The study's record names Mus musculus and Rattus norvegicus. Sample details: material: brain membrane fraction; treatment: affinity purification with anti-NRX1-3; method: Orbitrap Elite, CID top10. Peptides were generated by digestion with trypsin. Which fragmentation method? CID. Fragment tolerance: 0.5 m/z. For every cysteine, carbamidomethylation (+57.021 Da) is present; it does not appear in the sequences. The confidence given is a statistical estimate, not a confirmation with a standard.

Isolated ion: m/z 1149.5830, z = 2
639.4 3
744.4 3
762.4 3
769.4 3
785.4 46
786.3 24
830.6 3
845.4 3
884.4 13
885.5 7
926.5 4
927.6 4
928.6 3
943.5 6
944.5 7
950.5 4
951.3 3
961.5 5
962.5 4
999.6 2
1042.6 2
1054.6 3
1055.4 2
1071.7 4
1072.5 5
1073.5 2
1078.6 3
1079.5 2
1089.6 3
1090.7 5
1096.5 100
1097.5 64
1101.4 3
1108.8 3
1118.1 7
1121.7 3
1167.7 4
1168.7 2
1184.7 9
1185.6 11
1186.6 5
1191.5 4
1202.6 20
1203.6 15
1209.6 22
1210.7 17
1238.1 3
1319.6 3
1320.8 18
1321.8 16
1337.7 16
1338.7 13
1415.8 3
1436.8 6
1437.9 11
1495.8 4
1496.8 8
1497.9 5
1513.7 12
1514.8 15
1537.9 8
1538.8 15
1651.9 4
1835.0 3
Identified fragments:
y7+ 785.4
y8+ +V 884.4
y9+ +D 999.6
y10+ +P 1096.5
y11+ +L 1209.6
y12+ +Q 1337.7
y13+ +V 1436.8
y14+ +T 1537.9
y14++ 769.4
b9+ 961.5
b10+ +Q 1089.6
b11+ +L 1202.6
b14+ +PDV 1513.7
y10-H2O+ 1078.6
y12-H2O+ 1319.6
b7-NH3+ 744.4
b8-NH3+ 845.4
b9-H2O+ 943.5
b9-NH3+ 944.5
b10-NH3+ 1072.5
b11-H2O+ 1184.7
b11-NH3+ 1185.6
b14-H2O+ 1495.8
b14-NH3+ 1496.8
y7+ 13C 786.3
y8+ 13C 885.5
b9+ 13C 962.5
b10-NH3+ 13C 1073.5
y10+ 13C 1097.5
b11-NH3+ 13C 1186.6
b11+ 13C 1203.6
y11+ 13C 1210.7
y12+ 13C 1338.7
b14-NH3+ 13C 1497.9
Proposed peptide: TNLDGM(ox)ITVQLPDVPANENIK
Est. probability: 0.90
Could also be: n/a
Chemical formula: C98H164N26O35S
Precursor mass error: -2.6 ppm
Share of listed intensity explained: 75%